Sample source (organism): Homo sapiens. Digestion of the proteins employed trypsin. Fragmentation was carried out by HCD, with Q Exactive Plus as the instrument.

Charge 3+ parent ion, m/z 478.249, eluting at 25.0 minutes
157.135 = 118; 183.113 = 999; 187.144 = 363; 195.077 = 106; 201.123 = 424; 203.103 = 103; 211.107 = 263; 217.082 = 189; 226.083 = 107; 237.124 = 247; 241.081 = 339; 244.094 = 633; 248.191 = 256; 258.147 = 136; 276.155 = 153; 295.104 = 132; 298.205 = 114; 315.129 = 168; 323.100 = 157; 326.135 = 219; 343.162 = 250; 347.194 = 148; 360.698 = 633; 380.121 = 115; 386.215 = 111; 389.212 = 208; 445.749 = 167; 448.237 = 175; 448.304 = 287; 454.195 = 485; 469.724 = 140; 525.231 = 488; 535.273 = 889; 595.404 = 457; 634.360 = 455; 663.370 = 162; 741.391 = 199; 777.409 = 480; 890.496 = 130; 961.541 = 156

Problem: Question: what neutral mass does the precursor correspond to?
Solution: Computed: 1431.725 Da. Method: (m/z − 1.00728) × 3.

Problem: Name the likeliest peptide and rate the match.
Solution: EVDQAIK(gg)STAEK (prob. 0.99)

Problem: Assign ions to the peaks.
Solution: {"y2+": 276.155, "y3+": 347.194, "y4+": 448.237, "y5+": 535.273, "y6+": 777.409, "y6++": 389.212, "y7+": 890.496, "y7++": 445.749, "y8+": 961.541, "y2-H2O+": 258.147, "b2-H2O+": 211.107, "b3-H2O+": 326.135, "b4-H2O+": 454.195, "b5-H2O+": 525.231, "a2+": 201.123, "DQA internal": 315.129, "VDQ internal": 343.162}